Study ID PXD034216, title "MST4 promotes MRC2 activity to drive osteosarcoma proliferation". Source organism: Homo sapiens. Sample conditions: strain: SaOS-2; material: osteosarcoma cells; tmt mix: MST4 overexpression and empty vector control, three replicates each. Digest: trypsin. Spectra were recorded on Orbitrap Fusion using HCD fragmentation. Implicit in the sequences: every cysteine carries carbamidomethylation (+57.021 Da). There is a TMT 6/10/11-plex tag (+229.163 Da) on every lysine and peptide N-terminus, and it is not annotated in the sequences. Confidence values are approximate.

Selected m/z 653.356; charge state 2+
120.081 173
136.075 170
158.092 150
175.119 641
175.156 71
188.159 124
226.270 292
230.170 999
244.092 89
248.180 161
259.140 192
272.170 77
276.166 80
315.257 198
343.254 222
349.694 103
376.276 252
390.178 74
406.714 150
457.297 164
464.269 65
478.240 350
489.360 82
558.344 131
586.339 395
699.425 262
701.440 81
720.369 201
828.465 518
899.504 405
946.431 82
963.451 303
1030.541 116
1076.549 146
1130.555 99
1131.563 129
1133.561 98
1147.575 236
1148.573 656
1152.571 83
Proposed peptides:
- LNELEAMTR (0.99)
Molecular formula: C52[13C]4H97N14[15N]O18S | Calculated monoisotopic mass: 1304.6961 Da | Matched intensity: 63% | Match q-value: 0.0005 | From protein: Lysine-specific demethylase 5A (KDM5A, P29375) | Measured neutral mass: 1304.697 Da | Stretches of unproven order: none
Marked peaks: 158.092: y(1)-17, 175.119: y(1), 230.170: whole tag, 244.092: internal-NE, 259.140: y(2)-17, 276.166: y(2), 315.257: a(1), 343.254: b(1), 390.178: y(3)-17, 457.297: b(2), 478.240: y(4), 558.344: a(3), 586.339: b(3), 699.425: b(4), 720.369: y(6), 828.465: b(5), 899.504: b(6), 946.431: y(8)-17, 963.451: y(8), 1030.541: b(7)